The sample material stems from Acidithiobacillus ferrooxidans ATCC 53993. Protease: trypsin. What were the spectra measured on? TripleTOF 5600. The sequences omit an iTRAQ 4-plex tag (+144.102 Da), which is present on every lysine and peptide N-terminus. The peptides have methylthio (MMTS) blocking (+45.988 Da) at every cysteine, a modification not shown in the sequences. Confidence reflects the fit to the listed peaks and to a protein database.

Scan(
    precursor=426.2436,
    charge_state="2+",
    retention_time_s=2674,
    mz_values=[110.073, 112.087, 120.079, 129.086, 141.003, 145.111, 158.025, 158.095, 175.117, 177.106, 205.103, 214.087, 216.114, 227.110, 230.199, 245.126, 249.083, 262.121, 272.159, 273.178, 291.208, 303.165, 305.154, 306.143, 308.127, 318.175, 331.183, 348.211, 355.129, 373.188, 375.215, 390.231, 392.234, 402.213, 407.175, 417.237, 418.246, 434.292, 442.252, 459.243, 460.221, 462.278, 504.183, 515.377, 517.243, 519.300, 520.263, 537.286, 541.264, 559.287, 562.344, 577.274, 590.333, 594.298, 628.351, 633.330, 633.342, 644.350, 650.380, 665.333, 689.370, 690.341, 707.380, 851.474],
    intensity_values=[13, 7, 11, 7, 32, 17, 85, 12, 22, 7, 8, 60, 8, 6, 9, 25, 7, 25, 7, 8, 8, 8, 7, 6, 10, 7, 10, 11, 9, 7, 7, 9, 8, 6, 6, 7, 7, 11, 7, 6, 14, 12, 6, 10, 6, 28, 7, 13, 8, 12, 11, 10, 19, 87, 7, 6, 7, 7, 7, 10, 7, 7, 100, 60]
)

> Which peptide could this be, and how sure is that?
1) LGFGASR | firm

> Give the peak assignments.
mz,ion
175.12,y1
594.30,y6
462.28,b3
519.30,b4
590.33,b5
158.10,y1-NH3
245.13,y2-NH3
373.19,y4-NH3
577.27,y6-NH3
230.20,a1
434.29,a3
562.34,a5
417.24,p-H2O²⁺
851.47,p
112.09,R-NH3 immonium
120.08,F immonium

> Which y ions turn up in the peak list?
y1 and y6.

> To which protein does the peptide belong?
Small ribosomal subunit protein uS4 (rpsD, B5EM98), residues 107 to 113.